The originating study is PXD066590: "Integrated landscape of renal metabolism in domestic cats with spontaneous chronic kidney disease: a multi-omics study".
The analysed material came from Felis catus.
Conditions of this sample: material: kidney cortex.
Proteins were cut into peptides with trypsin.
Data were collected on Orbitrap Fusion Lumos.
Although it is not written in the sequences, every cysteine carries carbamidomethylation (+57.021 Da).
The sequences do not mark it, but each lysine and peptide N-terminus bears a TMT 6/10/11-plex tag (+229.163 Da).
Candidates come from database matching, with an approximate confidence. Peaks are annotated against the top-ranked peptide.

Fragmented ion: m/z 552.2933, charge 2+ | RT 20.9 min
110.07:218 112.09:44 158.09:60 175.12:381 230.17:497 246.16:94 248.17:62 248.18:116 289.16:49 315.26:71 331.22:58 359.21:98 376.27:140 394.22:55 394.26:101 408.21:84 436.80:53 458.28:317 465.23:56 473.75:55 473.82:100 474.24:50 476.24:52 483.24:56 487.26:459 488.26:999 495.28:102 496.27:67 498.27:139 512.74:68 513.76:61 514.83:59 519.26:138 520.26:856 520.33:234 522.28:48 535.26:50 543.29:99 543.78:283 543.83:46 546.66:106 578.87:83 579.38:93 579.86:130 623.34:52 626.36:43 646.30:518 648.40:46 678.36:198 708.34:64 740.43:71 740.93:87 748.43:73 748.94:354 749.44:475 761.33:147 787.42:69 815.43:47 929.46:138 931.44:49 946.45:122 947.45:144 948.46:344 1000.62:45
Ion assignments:
175.12	y1 +R
289.16	y2 +N
483.24	y4 +GH
646.30	y5 +Y
761.33	y6 +D
458.28	b2 +ID
678.36	b4 +YG
815.43	b5 +H
408.21	b5^2
929.46	b6 +N
465.23	b6^2
158.09	y1-NH3
315.26	a1
787.42	a5
543.29	precursor-H2O^2
543.78	precursor-NH3^2
110.07	imm. H
112.09	imm. R-NH3
230.17	intact tag
Best candidate: IDYGHNR
ID confidence: 0.99
Calculated monoisotopic mass: 1102.5722 Da | Precursor mass error: -0.2 ppm | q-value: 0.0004 | Observed mass: 1102.572 Da | Order not shown by the fragments: none